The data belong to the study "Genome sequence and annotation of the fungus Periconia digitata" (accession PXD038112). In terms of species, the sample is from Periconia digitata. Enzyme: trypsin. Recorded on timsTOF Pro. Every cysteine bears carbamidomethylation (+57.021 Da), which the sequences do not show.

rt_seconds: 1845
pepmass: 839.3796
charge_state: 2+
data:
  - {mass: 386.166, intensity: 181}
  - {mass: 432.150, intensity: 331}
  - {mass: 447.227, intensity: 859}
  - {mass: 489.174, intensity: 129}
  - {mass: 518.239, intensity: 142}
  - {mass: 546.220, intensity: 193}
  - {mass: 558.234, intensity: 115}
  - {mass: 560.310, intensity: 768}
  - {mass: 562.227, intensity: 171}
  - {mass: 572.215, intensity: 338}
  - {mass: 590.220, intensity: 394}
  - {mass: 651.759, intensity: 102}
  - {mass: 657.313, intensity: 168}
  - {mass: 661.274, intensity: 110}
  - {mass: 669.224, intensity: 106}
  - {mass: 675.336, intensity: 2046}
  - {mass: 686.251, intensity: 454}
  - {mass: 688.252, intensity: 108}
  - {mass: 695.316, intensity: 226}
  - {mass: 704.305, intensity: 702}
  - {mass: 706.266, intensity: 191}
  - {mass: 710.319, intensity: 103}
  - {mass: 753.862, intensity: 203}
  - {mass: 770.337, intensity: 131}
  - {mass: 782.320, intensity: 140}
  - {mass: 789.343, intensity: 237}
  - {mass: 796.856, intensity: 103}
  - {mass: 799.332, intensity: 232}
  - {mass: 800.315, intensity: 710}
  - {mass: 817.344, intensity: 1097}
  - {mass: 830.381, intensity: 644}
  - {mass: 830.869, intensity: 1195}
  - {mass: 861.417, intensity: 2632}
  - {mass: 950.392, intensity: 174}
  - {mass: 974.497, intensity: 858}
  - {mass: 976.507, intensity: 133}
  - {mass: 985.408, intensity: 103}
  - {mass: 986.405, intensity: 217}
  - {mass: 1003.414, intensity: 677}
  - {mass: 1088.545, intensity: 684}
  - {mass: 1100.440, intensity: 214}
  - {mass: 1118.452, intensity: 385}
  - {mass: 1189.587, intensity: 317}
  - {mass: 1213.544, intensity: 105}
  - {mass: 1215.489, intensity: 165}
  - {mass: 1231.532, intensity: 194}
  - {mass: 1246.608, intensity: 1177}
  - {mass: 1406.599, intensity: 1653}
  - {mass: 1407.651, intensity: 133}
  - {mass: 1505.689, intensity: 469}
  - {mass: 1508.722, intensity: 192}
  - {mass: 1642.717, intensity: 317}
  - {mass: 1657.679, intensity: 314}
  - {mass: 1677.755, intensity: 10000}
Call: GDVCGTNLWDINTGR [very strong]
PTMs: only the fixed ones
Molecular formula: C69H108N22O25S
Calculated monoisotopic mass: 1676.7577 Da
Matched intensity: 78%
Cleavages seen: 8 of 14
Protein's organism: Periconia digitata
Order taken from the database: G1-C4, N12-R15
Annotated peaks: b4 = 432.150; y4 = 447.227; b5 = 489.174; y5 = 560.310; a6 = 562.227; b6 = 590.220; y6 = 675.336; b7-H2O = 686.251; b8-H2O = 799.332; b8-NH3 = 800.315; b8 = 817.344; parent-H2O(2+) = 830.381; parent-NH3(2+) = 830.869; y7 = 861.417; y8 = 974.497; b9-H2O = 985.408; b9-NH3 = 986.405; b9 = 1003.414; y9 = 1088.545; b10-H2O = 1100.440; b10 = 1118.452; y10 = 1189.587; b11 = 1231.532; y11 = 1246.608; parent = 1677.755